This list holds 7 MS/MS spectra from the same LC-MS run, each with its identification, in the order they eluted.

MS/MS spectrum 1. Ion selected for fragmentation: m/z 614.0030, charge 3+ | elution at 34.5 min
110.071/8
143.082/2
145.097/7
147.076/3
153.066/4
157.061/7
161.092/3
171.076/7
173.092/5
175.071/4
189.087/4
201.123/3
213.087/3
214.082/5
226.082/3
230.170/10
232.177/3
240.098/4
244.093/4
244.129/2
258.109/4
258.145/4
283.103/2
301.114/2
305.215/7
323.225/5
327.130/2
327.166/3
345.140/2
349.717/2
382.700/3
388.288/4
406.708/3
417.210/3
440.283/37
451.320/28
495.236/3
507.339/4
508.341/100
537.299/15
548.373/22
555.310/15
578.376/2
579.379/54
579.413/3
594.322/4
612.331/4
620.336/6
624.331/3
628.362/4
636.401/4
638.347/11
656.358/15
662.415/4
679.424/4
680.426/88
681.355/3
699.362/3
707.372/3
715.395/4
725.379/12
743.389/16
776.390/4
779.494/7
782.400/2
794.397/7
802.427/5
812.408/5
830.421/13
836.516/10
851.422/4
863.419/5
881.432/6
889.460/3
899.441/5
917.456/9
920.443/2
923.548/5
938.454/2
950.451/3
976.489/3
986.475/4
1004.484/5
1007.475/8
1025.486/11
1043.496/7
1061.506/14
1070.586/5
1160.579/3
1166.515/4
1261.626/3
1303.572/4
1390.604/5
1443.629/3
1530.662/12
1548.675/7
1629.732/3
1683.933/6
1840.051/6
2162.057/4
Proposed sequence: (+304.21)-YSTSSSSGVTAGK(+304.21)
Est. probability: 0.99
Also possible: n/a
Precursor mass error: +0.0 ppm
Order not fixed by the main ion series: Y1-S2
Fragment matches: 508.341 y2; 680.426 y4; 579.379 y3; 440.283 a1; 451.320 y1; 743.389 b4; 656.358 b3; 537.299 b2-H2O; 555.310 b2; 1061.506 b8; 830.421 b5; 725.379 b4-H2O; 638.347 b3-H2O; 836.516 y6; 917.456 b6; 779.494 y5; 305.215 intact tag; 1043.496 b8-H2O; 145.097 internal TA-CO; 171.076 internal ST-H2O; 157.061 internal SS-H2O; 812.408 b5-H2O; 1004.484 b7; 802.427 a5; 923.548 y7; 173.092 internal TA; 899.441 b6-H2O; 715.395 a4; 986.475 b7-H2O; 628.362 a3; 258.145 internal GVT; 662.415 y4-H2O; 175.071 internal SS; 189.087 internal ST; 161.092 internal ST-CO; 201.123 internal VT; 147.076 internal SS-CO; 889.460 a6; 976.489 a7; 1160.579 b9; 1261.626 b10; 244.129 internal SGV

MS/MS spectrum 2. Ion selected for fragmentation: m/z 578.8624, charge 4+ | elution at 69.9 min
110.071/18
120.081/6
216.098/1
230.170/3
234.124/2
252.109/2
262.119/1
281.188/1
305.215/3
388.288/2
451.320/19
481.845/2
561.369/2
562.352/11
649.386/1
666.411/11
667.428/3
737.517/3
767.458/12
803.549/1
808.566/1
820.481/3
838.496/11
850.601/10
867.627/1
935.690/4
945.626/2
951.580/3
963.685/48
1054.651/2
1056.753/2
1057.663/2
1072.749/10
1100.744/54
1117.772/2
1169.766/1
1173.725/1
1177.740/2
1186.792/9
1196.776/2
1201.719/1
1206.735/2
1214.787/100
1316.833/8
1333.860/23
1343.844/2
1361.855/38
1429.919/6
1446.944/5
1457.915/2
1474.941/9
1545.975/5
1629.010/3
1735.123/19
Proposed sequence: (+304.21)-K(+304.21)LLHNFLATSQK(+304.21)
Est. probability: 0.99
Also possible: n/a
Precursor mass error: +0.3 ppm
Order not fixed by the main ion series: S10-Q11
Fragment matches: 1214.787 b5; 1100.744 b4; 963.685 b3; 1361.855 b6; 1333.860 a6; 451.320 y1; 110.071 imm(H); 767.458 y4; 838.496 y5; 562.352 y2-NH3; 666.411 y3; 1072.749 a4; 850.601 b2; 1474.941 b7; 1186.792 a5; 120.081 imm(F); 1446.944 a7; 1545.975 b8; 935.690 a3; 737.517 b1; 305.215 intact tag; 1629.010 b9-H2O; 820.481 y5-H2O; 951.580 y6; 234.124 internal NF-CO; 561.369 y2-H2O; 252.109 internal HN; 1196.776 b5-H2O; 1343.844 b6-H2O; 1457.915 b7-NH3; 262.119 internal NF; 649.386 y3-NH3; 216.098 internal SQ

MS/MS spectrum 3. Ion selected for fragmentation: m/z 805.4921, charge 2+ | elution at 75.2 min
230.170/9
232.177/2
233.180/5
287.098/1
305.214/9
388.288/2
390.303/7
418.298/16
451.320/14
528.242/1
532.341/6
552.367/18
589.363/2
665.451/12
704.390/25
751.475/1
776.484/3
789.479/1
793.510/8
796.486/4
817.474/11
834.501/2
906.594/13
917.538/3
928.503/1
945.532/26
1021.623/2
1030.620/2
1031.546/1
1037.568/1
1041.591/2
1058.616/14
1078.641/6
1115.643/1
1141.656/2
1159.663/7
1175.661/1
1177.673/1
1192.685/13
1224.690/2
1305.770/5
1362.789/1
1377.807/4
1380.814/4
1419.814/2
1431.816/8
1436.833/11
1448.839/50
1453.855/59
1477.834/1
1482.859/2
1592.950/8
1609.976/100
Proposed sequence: (+304.21)-INGDLQITK(+304.21)
Est. probability: 0.99
Also possible: n/a
Precursor mass error: +0.0 ppm
Order not fixed by the main ion series: none
Fragment matches: 1609.976 prec; 945.532 b6; 704.390 b4; 552.367 y2; 418.298 b1; 451.320 y1; 1058.616 b7; 906.594 y5; 1192.685 y8; 665.451 y3; 817.474 b5; 305.214 intact tag; 793.510 y4; 390.303 a1; 1159.663 b8; 532.341 b2; 1078.641 y7; 796.486 prec-H2O(2+); 917.538 a6; 776.484 y4-NH3; 589.363 b3; 1021.623 y6; 1141.656 b8-H2O; 1030.620 a7; 1041.591 b7-NH3; 1175.661 y8-NH3; 287.098 internal NGD; 789.479 a5; 928.503 b6-NH3

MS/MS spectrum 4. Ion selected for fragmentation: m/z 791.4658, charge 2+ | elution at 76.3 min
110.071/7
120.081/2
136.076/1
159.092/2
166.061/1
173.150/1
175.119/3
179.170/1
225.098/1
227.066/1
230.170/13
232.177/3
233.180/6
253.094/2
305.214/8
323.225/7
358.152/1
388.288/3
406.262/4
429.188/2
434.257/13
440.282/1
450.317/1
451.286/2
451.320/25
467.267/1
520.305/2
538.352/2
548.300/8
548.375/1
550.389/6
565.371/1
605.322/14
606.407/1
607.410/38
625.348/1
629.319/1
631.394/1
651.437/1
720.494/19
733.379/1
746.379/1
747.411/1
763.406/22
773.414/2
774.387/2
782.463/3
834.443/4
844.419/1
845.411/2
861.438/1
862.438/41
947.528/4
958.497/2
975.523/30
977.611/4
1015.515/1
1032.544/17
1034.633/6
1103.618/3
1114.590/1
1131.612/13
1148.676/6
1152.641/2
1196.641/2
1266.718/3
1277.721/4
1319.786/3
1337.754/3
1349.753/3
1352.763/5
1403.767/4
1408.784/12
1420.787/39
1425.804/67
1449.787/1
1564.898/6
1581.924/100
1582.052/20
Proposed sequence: (+304.21)-ENGWAIGVK(+304.21)
Est. probability: 0.99
Also possible: n/a
Precursor mass error: -0.1 ppm
Order not fixed by the main ion series: W4-A5
Fragment matches: 1581.924 prec; 862.438 b5; 607.410 y3; 975.523 b6; 451.320 y1; 720.494 y4; 1032.544 b7; 605.322 b3; 1131.612 b8; 434.257 b1; 548.300 b2; 305.214 intact tag; 550.389 y2; 1148.676 y8; 1034.633 y7; 977.611 y6; 834.443 a5; 947.528 a6; 406.262 a1; 782.463 prec-H2O(2+); 1103.618 a8; 845.411 b5-NH3; 958.497 b6-NH3; 159.092 imm(W); 429.188 internal NGWA; 520.305 a2; 358.152 internal NGW; 1015.515 b7-NH3; 1114.590 b8-NH3

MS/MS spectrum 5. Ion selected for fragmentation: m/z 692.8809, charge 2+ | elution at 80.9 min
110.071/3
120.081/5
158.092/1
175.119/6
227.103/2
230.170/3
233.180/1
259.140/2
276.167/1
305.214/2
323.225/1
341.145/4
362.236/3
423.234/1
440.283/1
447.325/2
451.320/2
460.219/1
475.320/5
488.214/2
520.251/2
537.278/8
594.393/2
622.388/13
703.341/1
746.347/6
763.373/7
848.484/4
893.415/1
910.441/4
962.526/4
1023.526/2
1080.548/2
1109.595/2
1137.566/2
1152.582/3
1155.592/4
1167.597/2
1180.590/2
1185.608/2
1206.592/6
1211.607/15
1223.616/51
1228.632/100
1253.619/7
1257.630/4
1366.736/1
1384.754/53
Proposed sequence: (+304.21)-GLFPENFTR
Est. probability: 0.99
Also possible: n/a
Precursor mass error: +0.1 ppm
Order not fixed by the main ion series: P4-E5
Fragment matches: 1384.754 prec; 622.388 b3; 537.278 y4; 763.373 y6; 175.119 y1; 746.347 y6-NH3; 475.320 b2; 120.081 imm(F); 848.484 b5; 962.526 b6; 910.441 y7; 341.145 internal PEN; 362.236 b1; 594.393 a3; 520.251 y4-NH3; 1023.526 y8; 259.140 y2-NH3; 488.214 internal FPEN; 1109.595 b7; 305.214 intact tag; 447.325 a2; 158.092 y1-NH3; 893.415 y7-NH3; 276.167 y2; 423.234 y3

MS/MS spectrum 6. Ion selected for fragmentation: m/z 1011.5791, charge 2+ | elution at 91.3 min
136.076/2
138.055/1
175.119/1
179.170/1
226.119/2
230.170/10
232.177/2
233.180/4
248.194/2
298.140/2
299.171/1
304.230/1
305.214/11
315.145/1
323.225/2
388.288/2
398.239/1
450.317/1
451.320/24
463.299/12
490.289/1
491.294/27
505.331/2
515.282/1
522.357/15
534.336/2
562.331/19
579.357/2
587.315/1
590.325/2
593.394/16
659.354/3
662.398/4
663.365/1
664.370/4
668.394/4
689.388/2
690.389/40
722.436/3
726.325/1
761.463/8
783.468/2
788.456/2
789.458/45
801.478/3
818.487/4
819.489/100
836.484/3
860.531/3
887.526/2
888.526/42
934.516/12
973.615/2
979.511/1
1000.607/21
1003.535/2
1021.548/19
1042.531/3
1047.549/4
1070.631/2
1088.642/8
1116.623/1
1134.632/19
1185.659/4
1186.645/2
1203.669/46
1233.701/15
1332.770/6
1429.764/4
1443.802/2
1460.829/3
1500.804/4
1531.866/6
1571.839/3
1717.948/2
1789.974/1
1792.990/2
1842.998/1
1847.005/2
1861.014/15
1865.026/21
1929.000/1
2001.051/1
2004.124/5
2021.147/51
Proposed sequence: (+304.21)-WAQVVLSDPEAAK(+304.21)
Est. probability: 0.99
Also possible: n/a
Precursor mass error: -0.3 ppm
Order not fixed by the main ion series: none
Fragment matches: 819.489 y5; 1203.669 b8; 789.458 b4; 888.526 b5; 690.389 b3; 491.294 b1; 451.320 y1; 1021.548 y7; 1134.632 y8; 562.331 b2; 593.394 y3; 522.357 y2; 1233.701 y9; 463.299 a1; 934.516 y6; 305.214 intact tag; 1088.642 b7; 761.463 a4; 1531.866 y12; 1332.770 y10; 662.398 a3; 1429.764 b10; 1500.804 b11; 1185.659 b8-H2O; 1460.829 y11; 1571.839 b12; 860.531 a5; 722.436 y4; 801.478 y5-H2O; 1186.645 b8-NH3; 505.331 y2-NH3; 1443.802 y11-NH3; 1003.535 y7-H2O; 1070.631 b7-H2O; 298.140 internal PEA; 534.336 a2; 299.171 internal AQV; 1116.623 y8-H2O; 398.239 internal AQVV

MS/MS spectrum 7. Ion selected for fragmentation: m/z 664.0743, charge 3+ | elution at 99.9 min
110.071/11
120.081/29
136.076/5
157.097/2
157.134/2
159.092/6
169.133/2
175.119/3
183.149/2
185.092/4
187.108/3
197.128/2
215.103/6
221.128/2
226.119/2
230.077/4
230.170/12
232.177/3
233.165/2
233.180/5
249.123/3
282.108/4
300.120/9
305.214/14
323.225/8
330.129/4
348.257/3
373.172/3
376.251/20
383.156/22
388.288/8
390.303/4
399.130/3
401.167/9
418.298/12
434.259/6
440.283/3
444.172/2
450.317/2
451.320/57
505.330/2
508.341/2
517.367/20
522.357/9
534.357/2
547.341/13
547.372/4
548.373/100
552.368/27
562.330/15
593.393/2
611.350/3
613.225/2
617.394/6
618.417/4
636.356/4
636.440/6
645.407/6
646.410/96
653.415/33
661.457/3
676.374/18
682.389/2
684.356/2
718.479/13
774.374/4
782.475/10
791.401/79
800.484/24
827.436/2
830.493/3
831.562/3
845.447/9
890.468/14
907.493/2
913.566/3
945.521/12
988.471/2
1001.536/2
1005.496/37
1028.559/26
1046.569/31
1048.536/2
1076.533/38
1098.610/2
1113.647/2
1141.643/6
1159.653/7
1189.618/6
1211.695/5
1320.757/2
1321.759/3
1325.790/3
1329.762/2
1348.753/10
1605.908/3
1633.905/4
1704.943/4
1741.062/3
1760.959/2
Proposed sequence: (+304.21)-ELVPSDTLLGLPK(+304.21)
Est. probability: 0.99
Also possible: n/a
Precursor mass error: +0.2 ppm
Order not fixed by the main ion series: P4-S5
Fragment matches: 548.373 y2; 646.410 b3; 451.320 y1; 1046.569 b7; 1028.559 b7-H2O; 305.214 intact tag; 718.479 y4; 547.341 b2; 945.521 b6; 401.167 internal PSDT; 300.120 internal PSD; 1159.653 b8; 1141.643 b8-H2O; 434.259 b1; 282.108 internal PSD-H2O; 618.417 a3; 831.562 y5; 830.493 b5; 661.457 y3; 1329.762 b10
Looks chimeric with: (+304.21)-AWNDVDALFTTK(+304.21) [z=3] - 552.368 y2; 562.330 b2; 653.415 y3; 676.374 b3; 791.401 b4; 800.484 y4; 890.468 b5; 913.566 y5; 1005.496 b6; 1076.533 b7; 1189.618 b8

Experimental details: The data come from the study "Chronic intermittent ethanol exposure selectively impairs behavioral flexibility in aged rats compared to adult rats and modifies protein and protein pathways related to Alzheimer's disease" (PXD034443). This one is from Rattus norvegicus. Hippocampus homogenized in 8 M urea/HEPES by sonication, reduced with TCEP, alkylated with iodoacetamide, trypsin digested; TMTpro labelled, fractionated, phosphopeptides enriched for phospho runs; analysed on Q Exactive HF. The sample: material: hippocampus; time: young adult (8 weeks old at start); tmt mix: ethanol gavage and water gavage rats; fraction: 8. The digesting enzyme was trypsin. The measurements were made on Q Exactive HF.